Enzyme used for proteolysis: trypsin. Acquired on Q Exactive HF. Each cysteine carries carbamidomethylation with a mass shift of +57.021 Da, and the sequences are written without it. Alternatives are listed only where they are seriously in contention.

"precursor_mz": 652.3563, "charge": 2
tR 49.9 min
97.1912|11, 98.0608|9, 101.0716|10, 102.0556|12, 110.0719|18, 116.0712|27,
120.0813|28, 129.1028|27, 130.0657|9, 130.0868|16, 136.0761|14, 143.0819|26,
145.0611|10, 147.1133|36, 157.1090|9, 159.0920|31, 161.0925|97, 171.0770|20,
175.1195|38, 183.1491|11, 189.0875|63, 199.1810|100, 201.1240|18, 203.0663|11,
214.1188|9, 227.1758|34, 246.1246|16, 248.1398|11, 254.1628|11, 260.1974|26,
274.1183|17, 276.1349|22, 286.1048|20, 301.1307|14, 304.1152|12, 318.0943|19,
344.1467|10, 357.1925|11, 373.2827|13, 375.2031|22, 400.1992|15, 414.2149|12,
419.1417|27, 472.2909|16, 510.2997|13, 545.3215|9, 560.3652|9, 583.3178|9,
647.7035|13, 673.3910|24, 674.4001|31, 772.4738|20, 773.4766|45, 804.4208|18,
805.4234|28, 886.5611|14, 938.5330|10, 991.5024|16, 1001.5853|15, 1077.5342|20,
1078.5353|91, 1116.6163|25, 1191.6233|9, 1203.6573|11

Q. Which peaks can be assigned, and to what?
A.
m/z 175.12: y1
m/z 545.32: y4
m/z 804.42: y6
m/z 1077.53: y8
m/z 227.18: b2
m/z 157.11: y1-H2O
m/z 199.18: a2
m/z 101.07: immonium Q
m/z 159.09: immonium W

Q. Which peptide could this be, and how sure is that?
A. IISWMQAWIR (0.99)

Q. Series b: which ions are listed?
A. b2.

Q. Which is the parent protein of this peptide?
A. Myosin heavy chain isoform L (Mhc, A0A1B1NJ80, Locusta migratoria), residues 791 to 800.

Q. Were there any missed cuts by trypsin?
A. It has none.

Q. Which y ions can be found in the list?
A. y1, y4, y6 and y8.